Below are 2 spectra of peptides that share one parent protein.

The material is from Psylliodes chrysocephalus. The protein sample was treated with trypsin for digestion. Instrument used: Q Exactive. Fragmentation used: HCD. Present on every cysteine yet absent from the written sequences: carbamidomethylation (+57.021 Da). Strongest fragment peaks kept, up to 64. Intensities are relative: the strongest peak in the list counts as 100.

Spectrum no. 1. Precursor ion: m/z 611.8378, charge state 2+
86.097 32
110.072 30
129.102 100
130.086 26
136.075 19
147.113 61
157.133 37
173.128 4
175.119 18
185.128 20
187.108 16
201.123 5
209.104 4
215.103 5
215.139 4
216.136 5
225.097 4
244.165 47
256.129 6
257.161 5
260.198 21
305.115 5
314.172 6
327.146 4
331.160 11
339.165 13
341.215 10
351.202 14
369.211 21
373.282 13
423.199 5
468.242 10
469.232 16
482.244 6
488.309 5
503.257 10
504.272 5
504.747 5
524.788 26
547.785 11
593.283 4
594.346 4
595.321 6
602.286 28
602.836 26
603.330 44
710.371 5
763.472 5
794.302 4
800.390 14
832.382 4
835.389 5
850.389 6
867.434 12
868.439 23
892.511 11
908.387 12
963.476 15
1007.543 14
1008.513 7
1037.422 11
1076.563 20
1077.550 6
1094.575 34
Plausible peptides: {"KSDEFKDIIK": "very strong"}
Peak annotations: 86.097 L/I immonium, 129.102 y(1)-H2O, 130.086 y(1)-NH3, 147.113 y(1), 216.136 b(2), 260.198 y(2), 331.160 b(3), 373.282 y(3), 482.244 b(8)^2, 488.309 y(4), 504.272 y(8)^2, 547.785 y(9)^2, 602.836 parent-H2O^2, 603.330 parent-NH3^2, 763.472 y(6), 832.382 b(7)-H2O, 850.389 b(7), 892.511 y(7), 963.476 b(8), 1007.543 y(8), 1076.563 b(9), 1077.550 y(9)-NH3, 1094.575 y(9)

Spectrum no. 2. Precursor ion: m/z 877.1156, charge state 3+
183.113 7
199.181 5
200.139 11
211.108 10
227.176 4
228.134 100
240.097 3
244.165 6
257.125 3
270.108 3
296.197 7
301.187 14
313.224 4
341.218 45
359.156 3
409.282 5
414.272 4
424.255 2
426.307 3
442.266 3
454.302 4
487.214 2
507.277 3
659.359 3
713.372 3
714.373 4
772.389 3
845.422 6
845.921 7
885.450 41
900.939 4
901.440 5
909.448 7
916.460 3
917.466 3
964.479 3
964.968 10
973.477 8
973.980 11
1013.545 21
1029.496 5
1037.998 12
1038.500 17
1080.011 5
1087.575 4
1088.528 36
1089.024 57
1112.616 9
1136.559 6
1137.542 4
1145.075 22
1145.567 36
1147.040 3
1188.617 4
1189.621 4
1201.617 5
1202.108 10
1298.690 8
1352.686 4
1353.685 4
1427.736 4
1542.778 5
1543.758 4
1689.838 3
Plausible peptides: {"LNILTEQQFDEWVKPENMLGPK": "very strong"}
Peak annotations: 199.181 IL-CO internal, 200.139 a(2), 211.108 b(2)-NH3, 227.176 IL internal, 228.134 b(2), 244.165 y(2), 257.125 QQ internal, 301.187 y(3), 313.224 a(3), 341.218 b(3), 359.156 TEQ internal, 414.272 y(4), 426.307 a(4), 442.266 NILT internal, 454.302 b(4), 487.214 TEQQ internal, 507.277 y(9)^2, 659.359 y(6), 714.373 y(12)^2, 845.422 y(14)^2, 845.921 y(14)^2 M+1, 885.450 y(8), 900.939 y(15)-NH3^2, 901.440 y(15)-NH3^2 M+1, 909.448 y(15)^2, 964.479 y(16)-H2O^2, 964.968 y(16)-NH3^2, 973.477 y(16)^2, 973.980 y(16)^2 M+1, 1013.545 y(9), 1029.496 y(17)-NH3^2, 1037.998 y(17)^2, 1038.500 y(17)^2 M+1, 1080.011 y(18)-NH3^2, 1087.575 b(9), 1088.528 y(18)^2, 1089.024 y(18)^2 M+1, 1112.616 y(10), 1136.559 y(19)-NH3^2, 1145.075 y(19)^2, 1145.567 y(19)^2 M+1, 1201.617 y(20)^2, 1298.690 y(11), 1427.736 y(12), 1542.778 y(13), 1689.838 y(14)

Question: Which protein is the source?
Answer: fumarate hydratase (PSYICH_LOCUS5614, A0A9P0GC51).

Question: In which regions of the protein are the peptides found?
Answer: KSDEFKDIIK (213-222), LNILTEQQFDEWVKPENMLGPK (481-502).

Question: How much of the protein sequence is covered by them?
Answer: Residue count: 32 covered of 502 total (6%).